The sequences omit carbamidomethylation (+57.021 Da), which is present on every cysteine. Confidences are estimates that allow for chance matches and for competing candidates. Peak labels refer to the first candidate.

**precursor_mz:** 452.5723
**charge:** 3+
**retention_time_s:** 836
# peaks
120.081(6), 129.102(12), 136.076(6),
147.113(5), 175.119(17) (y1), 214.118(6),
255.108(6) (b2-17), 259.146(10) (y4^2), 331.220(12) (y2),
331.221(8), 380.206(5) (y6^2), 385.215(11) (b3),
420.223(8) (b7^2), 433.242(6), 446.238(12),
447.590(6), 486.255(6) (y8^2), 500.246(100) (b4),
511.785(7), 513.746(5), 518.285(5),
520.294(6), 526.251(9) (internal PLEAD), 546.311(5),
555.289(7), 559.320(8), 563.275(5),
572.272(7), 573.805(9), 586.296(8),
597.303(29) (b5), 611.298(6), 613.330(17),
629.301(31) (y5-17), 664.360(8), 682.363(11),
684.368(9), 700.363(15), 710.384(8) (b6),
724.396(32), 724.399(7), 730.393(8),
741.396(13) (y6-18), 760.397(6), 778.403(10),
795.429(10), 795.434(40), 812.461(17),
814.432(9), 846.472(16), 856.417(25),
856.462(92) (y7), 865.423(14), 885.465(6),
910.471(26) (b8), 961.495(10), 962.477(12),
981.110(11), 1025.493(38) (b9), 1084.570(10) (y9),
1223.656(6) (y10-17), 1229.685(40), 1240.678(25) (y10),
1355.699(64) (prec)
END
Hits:
* DRLDPLEADRR (secure, 99%)
Chemical formula: C55H94N20O20 | Calculated mass: 1354.6953 Da | Backbone bonds with an ion: 10 of 10 | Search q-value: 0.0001 | Order not fixed by the main ion series: none

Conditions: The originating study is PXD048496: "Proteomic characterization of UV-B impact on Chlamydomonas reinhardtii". The sample was taken from Chlamydomonas reinhardtii. Recorded for this sample: material: cells, membrane-enriched pellet; treatment: control (UV-B blocked); time: 16 h; medium: High Salt Medium. Proteins were digested with trypsin. The peptides were measured on Q Exactive HF.